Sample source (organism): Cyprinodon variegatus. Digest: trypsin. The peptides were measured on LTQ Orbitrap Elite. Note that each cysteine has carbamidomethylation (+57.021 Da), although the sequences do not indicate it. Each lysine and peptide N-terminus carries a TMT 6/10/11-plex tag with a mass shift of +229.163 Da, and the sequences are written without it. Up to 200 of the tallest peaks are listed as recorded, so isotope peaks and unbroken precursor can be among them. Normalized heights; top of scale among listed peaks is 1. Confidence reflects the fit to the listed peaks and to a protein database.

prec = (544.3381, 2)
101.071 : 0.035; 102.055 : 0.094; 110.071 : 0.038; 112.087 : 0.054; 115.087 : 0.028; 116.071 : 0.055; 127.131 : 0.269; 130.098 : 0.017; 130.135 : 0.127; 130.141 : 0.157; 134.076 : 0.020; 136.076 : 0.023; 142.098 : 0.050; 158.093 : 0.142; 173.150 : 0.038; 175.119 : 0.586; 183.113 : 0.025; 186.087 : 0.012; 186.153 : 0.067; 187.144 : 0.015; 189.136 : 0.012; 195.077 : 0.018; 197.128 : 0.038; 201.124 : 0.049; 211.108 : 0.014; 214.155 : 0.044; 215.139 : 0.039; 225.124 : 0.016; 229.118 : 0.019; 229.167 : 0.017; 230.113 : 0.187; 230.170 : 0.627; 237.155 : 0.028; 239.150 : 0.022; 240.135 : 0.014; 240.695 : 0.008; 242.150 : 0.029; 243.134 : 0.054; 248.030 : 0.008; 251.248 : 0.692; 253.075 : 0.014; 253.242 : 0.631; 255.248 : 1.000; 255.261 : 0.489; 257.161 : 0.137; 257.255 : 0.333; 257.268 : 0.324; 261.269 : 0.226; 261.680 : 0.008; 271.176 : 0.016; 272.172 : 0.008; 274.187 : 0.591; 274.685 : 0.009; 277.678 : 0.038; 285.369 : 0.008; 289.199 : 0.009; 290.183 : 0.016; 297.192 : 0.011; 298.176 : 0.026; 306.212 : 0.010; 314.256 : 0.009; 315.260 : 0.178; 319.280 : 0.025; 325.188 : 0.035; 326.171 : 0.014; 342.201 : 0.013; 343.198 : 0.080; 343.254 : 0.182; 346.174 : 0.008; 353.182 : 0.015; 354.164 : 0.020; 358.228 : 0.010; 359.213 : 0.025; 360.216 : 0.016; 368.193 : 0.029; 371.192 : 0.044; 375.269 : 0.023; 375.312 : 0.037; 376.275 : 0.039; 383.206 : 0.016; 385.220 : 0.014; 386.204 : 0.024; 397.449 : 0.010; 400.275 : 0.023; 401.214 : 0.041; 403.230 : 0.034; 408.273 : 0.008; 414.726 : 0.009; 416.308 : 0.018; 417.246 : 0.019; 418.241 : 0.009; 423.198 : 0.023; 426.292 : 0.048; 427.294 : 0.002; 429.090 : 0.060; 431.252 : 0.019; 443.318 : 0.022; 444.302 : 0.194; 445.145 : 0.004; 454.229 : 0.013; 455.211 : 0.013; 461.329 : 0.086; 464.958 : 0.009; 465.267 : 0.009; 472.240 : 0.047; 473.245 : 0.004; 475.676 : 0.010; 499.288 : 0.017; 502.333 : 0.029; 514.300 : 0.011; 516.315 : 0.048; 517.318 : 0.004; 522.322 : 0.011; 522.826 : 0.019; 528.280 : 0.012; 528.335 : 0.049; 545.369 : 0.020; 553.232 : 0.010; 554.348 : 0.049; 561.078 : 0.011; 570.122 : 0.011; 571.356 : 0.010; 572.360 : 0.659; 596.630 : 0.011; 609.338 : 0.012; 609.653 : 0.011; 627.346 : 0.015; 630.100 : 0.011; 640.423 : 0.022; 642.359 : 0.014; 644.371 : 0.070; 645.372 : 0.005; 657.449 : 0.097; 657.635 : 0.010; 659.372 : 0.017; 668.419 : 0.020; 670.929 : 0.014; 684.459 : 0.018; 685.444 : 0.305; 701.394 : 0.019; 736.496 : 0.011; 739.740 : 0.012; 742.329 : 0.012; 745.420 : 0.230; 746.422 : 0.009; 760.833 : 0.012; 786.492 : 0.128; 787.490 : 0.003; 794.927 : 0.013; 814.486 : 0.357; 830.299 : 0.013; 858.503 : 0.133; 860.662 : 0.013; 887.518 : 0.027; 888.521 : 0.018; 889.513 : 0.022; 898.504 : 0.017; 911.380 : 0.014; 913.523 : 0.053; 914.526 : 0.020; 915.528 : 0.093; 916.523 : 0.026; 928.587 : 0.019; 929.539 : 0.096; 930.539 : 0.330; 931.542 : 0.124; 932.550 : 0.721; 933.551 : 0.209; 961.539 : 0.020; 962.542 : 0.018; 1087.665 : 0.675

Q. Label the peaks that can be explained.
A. 175.119 y1, 274.187 y2, 403.230 y3, 516.315 y4, 644.371 y5, 745.420 y6, 343.254 b1, 444.302 b2, 572.360 b3, 685.444 b4, 814.486 b5, 158.093 y1-NH3, 257.161 y2-NH3, 385.220 y3-H2O, 386.204 y3-NH3, 499.288 y4-NH3, 627.346 y5-NH3, 426.292 b2-H2O, 554.348 b3-H2O, 668.419 b4-NH3, 315.260 a1, 416.308 a2, 657.449 a4, 786.492 a5, 1087.665 precursor, 325.188 int TQL-H2O, 342.201 int LEV, 343.198 int TQL, 353.182 int QLE-H2O, 371.192 int QLE, 472.240 int TQLE, 101.071 imm. Q, 102.055 imm. E, 112.087 imm. R-NH3, 230.170 intact tag, 127.131 reporter ion, 130.135 reporter ion, 130.141 reporter ion, 427.294 b2-H2O isotope, 473.245 int TQLE isotope, 517.318 y4 isotope, 645.372 y5 isotope, 746.422 y6 isotope, 787.490 a5 isotope

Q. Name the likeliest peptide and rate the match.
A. LTQLEVR (very high, 99%)

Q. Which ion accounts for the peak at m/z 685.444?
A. m/z 685.444 is labelled b4, which refers to the first 4 residues (LTQL), charge 1+.

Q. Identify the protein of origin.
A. NADH dehydrogenase [ubiquinone] 1 beta subcomplex subunit 5, mitochondrial (A0A3Q2CLE3), residues 147 to 153.